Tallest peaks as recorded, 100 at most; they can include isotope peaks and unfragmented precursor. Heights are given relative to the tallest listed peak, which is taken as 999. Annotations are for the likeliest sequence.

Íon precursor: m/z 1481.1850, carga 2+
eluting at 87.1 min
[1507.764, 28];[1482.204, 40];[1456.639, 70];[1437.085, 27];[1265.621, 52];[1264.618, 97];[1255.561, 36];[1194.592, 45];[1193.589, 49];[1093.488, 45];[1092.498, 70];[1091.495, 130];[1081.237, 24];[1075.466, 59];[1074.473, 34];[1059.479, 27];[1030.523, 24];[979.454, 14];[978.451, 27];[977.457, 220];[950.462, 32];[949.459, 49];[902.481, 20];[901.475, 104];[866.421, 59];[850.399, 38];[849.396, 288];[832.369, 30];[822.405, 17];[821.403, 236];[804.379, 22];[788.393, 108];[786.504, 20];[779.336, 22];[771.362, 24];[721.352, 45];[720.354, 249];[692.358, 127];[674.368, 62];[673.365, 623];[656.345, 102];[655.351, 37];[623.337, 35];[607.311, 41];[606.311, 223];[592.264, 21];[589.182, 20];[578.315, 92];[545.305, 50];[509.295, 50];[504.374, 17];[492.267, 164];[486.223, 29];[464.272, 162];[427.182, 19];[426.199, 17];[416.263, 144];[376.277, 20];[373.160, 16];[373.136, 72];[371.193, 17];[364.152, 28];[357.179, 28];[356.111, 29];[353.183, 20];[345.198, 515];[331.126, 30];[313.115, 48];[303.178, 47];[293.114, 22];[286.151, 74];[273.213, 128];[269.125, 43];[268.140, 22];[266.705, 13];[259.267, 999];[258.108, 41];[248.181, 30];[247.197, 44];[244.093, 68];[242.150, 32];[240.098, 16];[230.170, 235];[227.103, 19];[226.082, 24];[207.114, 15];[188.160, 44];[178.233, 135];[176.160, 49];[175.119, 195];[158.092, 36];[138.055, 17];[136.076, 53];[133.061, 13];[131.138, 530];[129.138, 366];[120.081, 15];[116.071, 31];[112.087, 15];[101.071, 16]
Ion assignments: 175.119 y1, 303.178 y2, 416.263 y3, 545.305 y4, 673.365 y5, 788.393 y6, 901.475 y7, 1030.523 y8, 1193.589 y9, 1264.618 y10, 345.198 b1, 492.267 b2, 606.311 b3, 720.354 b4, 849.396 b5, 977.457 b6, 1091.495 b7, 158.092 y1-NH3, 286.151 y2-NH3, 655.351 y5-H2O, 656.345 y5-NH3, 771.362 y6-NH3, 832.369 b5-NH3, 1074.473 b7-NH3, 464.272 a2, 578.315 a3, 692.358 a4, 821.403 a5, 949.459 a6, 226.082 internal NE-H2O, 240.098 internal EQ-H2O, 242.150 internal QI, 244.093 internal NE, 258.108 internal EQ, 293.114 internal YE, 313.115 internal SDQ-H2O, 331.126 internal SDQ, 353.183 internal QEI-H2O, 357.179 internal DQI, 364.152 internal AYE, 371.193 internal QEI, 373.136 internal DQE, 486.223 internal EIDQ, 101.071 imm(Q), 112.087 imm(R-NH3), 120.081 imm(F), 136.076 imm(Y), 230.170 cleaved tag, 129.138 reporter ion, 131.138 reporter ion, 607.311 b3+i, 674.368 y5+i, 721.352 b4+i, 822.405 a5+i, 850.399 b5+i, 902.481 y7+i, 950.462 a6+i, 978.451 b6+i, 979.454 b6+2i, 1092.498 b7+i, 1194.592 y9+i, 1265.621 y10+i
Sequences that fit: {"(tmt)-DFNNEQNYSDQIAYEIDQEIQR": "confident, 99%"}
Error: -2.5 ppm | Intensity explained: 73% | Bond coverage: 17 of 21 | From protein: ATP-dependent zinc metalloprotease FtsH (ftsH, P37476) | Position in protein: 538-559 | Organism: Bacillus subtilis | Precursor neutral mass: 2960.355 Da | Stretches of unproven order: Y8-I12

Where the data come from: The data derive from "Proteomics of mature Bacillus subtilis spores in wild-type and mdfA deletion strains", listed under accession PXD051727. The sample comes from Bacillus subtilis PY79. The sample: strain: PY79; material: mature spores; extract: high pH reversed-phase peptide fraction; fraction: 1. Protein cleavage by trypsin. Acquired on Orbitrap Fusion.